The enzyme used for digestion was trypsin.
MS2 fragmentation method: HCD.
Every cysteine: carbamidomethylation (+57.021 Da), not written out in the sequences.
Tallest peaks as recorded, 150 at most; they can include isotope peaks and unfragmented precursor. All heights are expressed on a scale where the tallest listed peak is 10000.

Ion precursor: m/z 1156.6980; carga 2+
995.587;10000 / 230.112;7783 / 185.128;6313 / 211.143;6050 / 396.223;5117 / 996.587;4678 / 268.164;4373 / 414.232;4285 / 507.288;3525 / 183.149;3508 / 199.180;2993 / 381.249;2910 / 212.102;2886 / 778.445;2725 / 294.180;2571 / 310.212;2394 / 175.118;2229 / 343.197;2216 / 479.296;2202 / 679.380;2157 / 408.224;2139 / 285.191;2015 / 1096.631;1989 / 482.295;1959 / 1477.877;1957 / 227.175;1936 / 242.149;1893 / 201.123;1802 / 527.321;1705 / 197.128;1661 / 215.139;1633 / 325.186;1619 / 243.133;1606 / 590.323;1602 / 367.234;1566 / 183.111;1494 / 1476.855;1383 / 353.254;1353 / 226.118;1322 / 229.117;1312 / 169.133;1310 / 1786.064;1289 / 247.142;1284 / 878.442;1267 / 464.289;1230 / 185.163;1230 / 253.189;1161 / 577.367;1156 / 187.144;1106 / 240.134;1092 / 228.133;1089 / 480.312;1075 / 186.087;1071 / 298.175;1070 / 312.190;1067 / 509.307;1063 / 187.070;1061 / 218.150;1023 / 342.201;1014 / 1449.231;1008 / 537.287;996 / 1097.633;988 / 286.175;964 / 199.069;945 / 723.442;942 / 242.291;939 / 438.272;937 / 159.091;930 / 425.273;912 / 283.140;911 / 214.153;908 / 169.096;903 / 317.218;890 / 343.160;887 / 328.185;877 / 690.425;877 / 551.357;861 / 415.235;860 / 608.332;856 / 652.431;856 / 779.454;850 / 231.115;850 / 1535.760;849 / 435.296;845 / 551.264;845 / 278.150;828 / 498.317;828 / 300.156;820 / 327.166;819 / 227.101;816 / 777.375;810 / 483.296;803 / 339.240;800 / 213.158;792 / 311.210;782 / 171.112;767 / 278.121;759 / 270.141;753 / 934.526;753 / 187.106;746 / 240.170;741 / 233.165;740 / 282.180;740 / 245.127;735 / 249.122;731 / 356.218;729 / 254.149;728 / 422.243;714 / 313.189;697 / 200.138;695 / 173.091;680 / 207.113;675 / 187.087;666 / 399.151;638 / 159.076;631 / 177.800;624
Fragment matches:
mz,ion
218.15,y(2) +AK
317.22,y(3) +V
995.59,y(10)
1096.63,y(11) +T
1476.86,y(15)
1786.06,y(18) +PLV
185.13,b(2) +AL
286.18,b(3) +T
414.23,b(4) +Q
527.32,b(5) +I
200.14,y(2)-H2O
201.12,y(2)-NH3
268.16,b(3)-H2O
396.22,b(4)-H2O
509.31,b(5)-H2O
242.15,internal AVA
254.15,internal VGP
294.18,internal PPV
310.21,internal PLV
312.19,internal LTP
325.19,internal LTQ-H2O
343.20,internal LTQ
367.23,internal PLVG
381.25,internal GPLL
408.22,internal PPVN
425.27,internal PLLT
464.29,internal PLVGP
507.29,internal PPVNV
577.37,internal PLVGPL
415.24,b(4)+i
996.59,y(10)+i
1097.63,y(11)+i
Ranking:
* ALTQIPLVGPLLTPPVNVTAVAK | strong, 90%
Modified residues: none | Formula: C108H186N26O29 | Theoretical neutral mass: 2311.3879 Da | Bond coverage: 9 of 22 | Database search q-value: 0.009